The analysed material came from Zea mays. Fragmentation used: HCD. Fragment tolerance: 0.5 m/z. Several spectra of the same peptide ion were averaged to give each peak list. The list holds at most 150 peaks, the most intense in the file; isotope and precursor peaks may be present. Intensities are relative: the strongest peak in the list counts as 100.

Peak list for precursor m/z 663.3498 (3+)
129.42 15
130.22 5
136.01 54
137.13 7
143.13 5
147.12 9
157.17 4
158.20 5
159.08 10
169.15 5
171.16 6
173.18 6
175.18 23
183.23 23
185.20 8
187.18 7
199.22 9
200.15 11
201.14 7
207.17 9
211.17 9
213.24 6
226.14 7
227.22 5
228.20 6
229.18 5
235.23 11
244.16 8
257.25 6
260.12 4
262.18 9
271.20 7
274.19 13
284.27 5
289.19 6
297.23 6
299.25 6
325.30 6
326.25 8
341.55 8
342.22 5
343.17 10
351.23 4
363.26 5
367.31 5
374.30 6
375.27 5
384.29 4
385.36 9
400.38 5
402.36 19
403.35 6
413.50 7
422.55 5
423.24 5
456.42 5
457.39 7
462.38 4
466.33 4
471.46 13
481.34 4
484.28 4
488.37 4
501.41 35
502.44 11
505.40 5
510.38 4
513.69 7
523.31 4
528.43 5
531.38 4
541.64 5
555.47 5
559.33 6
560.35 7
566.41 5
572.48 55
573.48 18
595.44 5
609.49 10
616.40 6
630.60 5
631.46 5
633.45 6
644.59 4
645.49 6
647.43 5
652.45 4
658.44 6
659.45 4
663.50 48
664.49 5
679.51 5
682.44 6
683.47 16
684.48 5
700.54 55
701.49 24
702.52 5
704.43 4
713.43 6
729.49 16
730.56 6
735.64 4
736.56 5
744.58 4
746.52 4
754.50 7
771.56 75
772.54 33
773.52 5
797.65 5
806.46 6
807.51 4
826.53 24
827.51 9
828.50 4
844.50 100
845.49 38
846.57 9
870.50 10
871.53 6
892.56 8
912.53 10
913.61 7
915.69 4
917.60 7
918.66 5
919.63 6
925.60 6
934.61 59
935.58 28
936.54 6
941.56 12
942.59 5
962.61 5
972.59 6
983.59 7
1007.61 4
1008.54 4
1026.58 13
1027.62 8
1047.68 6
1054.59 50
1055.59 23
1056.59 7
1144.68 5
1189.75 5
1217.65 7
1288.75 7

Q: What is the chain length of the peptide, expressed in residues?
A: 17 residues.

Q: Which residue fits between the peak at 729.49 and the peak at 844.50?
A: Delta = 115.01; match: aspartate (D) (residue mass 115.03).

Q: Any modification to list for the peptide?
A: No, none to report.

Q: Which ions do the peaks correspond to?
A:
175.18	y(1)
274.19	y(2)
402.36	y(3)
501.41	y(4)
572.48	y(5)
700.54	y(6)
771.56	y(7)
934.61	y(8)
1047.68	y(9)
1144.68	y(10)
343.17	b(2)
559.33	b(4)
616.40	b(5)
729.49	b(6)
844.50	b(7)
941.56	b(8)
471.46	b(8) 2+
1054.59	b(9)
1217.65	b(10)
609.49	b(10) 2+
1288.75	b(11)
385.36	y(3)-NH3
683.47	y(6)-NH3
325.30	b(2)-H2O
826.53	b(7)-H2O
136.01	Y immonium
403.35	y(3) M+1
502.44	y(4) M+1
573.48	y(5) M+1
684.48	y(6)-NH3 M+1
730.56	b(6) M+1
772.54	y(7) M+1
845.49	b(7) M+1
935.58	y(8) M+1
942.59	b(8) M+1
1055.59	b(9) M+1

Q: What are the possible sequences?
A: WRSEGLDPLYAQAVQVR 0.99

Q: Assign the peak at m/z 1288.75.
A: You are looking at b(11) at m/z 1288.75, which corresponds to the first 11 residues (WRSEGLDPLYA), charge 1+.

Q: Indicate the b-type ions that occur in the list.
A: b2, b4, b5, b6, b7, b8, b9, b10 and b11.

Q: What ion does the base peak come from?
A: The ion at m/z 844.50 is b(7), corresponding to the first 7 residues (WRSEGLD), charge 1+.